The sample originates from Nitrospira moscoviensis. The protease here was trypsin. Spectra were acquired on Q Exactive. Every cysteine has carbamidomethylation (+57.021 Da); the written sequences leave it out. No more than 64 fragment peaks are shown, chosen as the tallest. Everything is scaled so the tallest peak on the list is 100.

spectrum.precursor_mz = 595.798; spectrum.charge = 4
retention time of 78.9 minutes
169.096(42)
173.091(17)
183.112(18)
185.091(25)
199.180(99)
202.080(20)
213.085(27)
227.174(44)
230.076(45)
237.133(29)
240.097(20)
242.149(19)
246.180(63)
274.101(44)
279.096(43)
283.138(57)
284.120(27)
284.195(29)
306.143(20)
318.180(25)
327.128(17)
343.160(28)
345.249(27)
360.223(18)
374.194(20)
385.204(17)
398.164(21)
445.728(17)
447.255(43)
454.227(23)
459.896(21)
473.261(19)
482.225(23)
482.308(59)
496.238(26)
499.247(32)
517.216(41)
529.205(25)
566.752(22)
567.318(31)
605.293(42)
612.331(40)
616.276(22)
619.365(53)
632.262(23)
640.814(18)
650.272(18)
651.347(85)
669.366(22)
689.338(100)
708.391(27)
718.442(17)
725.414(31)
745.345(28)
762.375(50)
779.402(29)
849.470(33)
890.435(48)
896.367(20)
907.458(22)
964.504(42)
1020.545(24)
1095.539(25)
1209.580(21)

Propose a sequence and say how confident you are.
1. LLGVDNLYDPANMDMVHHVVK (confidence 99%)

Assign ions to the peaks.
mz,ion
689.338,y(12)^2
199.180,a(2)
246.180,y(2)
482.308,y(4)
283.138,PAN internal
619.365,y(5)
227.174,b(2)
964.504,y(8)
605.293,y(10)^2
612.331,b(6)
849.470,y(7)
725.414,b(7)
284.195,b(3)
343.160,DNL internal
708.391,b(7)-NH3
345.249,y(3)
284.120,DPA internal
529.205,PANMD internal
1095.539,y(9)
1209.580,y(10)
459.896,y(12)^3
398.164,DPAN internal
374.194,VHH internal
473.261,VHHV internal
640.814,y(11)^2
385.204,LGVD internal
Probably co-isolated: SADATGFLLQQGFSNVK, 3+, precursor 594.97. Ions: b(3) 274.101, y(3) 360.223, y(4) 447.255, b(7) 650.272, y(6) 651.347, y(7) 779.402, y(8) 907.458, y(9) 1020.545